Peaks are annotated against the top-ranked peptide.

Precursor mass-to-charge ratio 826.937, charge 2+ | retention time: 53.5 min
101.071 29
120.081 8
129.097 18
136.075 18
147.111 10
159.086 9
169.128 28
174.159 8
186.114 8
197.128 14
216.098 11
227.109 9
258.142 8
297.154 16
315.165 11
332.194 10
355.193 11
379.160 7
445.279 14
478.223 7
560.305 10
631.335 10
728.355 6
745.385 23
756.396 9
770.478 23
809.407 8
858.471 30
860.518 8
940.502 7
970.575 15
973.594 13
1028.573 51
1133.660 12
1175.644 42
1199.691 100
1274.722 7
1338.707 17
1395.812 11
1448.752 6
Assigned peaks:
- y1 +K, 147.111
- y3 +GQ, 332.194
- y4 +L, 445.279
- y5 +D, 560.305
- y6 +A, 631.335
- y7 +N, 745.385
- y8 +L, 858.471
- y10 +GL, 1028.573
- y11 +F, 1175.644
- y12 +Y, 1338.707
- b3 +VSQ, 315.165
- y2-NH3, 258.142
- y7-NH3, 728.355
- y13-H2O, 1448.752
- b3-H2O, 297.154
- internal-SQ, 216.098
- internal-SQY, 379.160
- imm(Q), 101.071
- imm(F), 120.081
- imm(Y), 136.075
Best match: VSQYFGLLNADLGQK (firm, 99%)
PTMs: none | Monoisotopic mass: 1651.8570 Da | Matched intensity: 51% | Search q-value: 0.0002 | Observed mass: 1651.859 Da | Residues whose order the peaks leave open: V1-Q3, G6-L7, G13-Q14

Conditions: Proteins were subjected to digestion with trypsin.